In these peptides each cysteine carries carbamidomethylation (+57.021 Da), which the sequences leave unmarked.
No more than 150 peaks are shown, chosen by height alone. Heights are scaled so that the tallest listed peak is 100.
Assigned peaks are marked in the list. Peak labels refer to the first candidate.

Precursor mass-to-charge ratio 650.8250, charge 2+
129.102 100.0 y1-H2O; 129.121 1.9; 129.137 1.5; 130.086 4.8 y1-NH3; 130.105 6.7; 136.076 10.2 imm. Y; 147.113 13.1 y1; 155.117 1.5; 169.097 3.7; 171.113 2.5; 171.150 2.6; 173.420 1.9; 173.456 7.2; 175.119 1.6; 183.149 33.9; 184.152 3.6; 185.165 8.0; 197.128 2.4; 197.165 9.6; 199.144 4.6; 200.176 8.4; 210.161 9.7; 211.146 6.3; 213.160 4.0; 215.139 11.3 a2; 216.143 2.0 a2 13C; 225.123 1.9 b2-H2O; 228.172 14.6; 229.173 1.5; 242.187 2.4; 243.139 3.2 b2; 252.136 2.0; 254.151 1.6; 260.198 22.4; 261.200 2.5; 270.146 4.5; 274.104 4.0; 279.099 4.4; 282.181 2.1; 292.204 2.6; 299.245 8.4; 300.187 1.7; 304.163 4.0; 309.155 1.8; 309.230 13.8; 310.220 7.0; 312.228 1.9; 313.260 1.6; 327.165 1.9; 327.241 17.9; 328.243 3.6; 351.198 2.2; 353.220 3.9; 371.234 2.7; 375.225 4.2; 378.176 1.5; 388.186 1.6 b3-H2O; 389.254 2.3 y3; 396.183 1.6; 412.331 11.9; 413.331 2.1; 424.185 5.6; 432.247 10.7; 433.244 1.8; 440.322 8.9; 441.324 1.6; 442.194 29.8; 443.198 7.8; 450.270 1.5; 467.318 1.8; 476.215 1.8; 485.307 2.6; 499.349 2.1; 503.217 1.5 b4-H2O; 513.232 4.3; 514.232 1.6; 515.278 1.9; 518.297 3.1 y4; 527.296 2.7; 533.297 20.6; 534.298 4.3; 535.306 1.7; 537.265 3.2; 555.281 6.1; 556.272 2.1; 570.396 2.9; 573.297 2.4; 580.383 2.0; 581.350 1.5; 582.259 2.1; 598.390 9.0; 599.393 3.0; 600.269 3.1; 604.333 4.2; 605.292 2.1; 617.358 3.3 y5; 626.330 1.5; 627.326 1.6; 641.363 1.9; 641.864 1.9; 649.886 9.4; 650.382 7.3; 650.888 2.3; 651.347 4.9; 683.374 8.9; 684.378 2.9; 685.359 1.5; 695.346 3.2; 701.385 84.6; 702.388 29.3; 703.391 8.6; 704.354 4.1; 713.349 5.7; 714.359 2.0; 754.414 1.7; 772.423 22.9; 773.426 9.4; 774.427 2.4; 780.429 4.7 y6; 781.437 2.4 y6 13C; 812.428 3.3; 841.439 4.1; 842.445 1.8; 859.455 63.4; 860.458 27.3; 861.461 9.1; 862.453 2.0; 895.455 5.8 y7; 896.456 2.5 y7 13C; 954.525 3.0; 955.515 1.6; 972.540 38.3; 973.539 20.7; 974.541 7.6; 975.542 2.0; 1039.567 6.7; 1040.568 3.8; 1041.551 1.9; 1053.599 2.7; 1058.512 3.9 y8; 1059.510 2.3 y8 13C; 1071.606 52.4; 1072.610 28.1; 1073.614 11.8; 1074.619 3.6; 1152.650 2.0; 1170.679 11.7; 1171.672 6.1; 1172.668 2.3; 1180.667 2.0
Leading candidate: ELYDYVENKK
Certainty: probable
PTMs: none; Molecular formula: C59H89N13O20; Calculated monoisotopic mass: 1299.6347 Da; Bond coverage: 7 of 9; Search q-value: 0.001; Protein: Dihydrofolate synthase/folylpolyglutamate synthase (folC, D5RA58); Location: 365-374; Organism: Fusobacterium nucleatum; Neutral mass: 1299.635 Da; Order not fixed by the main ion series: E1-L2, N8-K9
Probably co-isolated: KVVISAPATGDLK/2 at m/z 649.89, with b2 228.172, y2 260.198, b3 327.241, y3 375.225, y4 432.247, b4 440.322, y5 533.297, b6 598.390, y6 604.333, y7 701.385, y8 772.423, y9 859.455, y10 972.540, y11 1071.606, y12 1170.679

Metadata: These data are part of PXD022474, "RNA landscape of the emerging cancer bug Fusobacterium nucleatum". The sample derives from Fusobacterium nucleatum subsp. nucleatum ATCC 23726. Sample details: strain: ATCC 23726. Digestion protease: trypsin. Fragment spectra were generated by HCD and measured on Orbitrap Fusion.